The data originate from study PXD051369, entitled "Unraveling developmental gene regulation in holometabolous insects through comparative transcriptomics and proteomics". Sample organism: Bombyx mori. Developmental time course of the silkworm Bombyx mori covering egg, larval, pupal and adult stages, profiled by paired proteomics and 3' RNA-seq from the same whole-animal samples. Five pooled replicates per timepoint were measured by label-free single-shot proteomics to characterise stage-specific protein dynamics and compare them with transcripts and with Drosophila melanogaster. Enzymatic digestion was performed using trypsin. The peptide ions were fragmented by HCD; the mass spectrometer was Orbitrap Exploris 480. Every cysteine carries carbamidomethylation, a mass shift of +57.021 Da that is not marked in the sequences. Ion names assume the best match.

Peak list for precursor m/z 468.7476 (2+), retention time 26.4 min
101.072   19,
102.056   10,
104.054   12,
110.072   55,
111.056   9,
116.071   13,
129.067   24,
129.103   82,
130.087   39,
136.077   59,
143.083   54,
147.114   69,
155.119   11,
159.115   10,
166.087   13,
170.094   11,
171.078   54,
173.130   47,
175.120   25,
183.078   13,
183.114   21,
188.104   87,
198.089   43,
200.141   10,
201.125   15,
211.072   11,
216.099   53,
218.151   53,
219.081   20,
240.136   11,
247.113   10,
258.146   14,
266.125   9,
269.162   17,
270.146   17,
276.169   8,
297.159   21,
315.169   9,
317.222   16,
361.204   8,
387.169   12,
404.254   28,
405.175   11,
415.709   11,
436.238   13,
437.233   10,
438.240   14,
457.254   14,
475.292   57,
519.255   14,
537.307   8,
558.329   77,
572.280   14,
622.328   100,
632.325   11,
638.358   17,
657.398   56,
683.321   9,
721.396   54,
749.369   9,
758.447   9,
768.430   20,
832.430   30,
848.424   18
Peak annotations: 622.328 [y6], 188.104 [a2], 129.103 [y1-18], 558.329 [y6-64], 147.114 [y1], 475.292 [y5], 657.398 [y7-64], 721.396 [y7], 218.151 [y2], 216.099 [b2], 198.089 [b2-18], 130.087 [y1-17], 404.254 [y4], 297.159 [b3-18], 317.222 [y3], 201.125 [y2-17], 258.146 [ASV internal], 104.054 [immonium M], 240.136 [ASV-18 internal], 200.141 [y2-18], 758.447 [y8-64], 315.169 [b3], 361.204 [y7^2]
Match: NTVM[Oxidation]ASVAK (secure)
Formula: C38H69N11O14S
Matched intensity: 54%
Measured neutral mass: 935.481 Da
Order taken from the database: N1-T2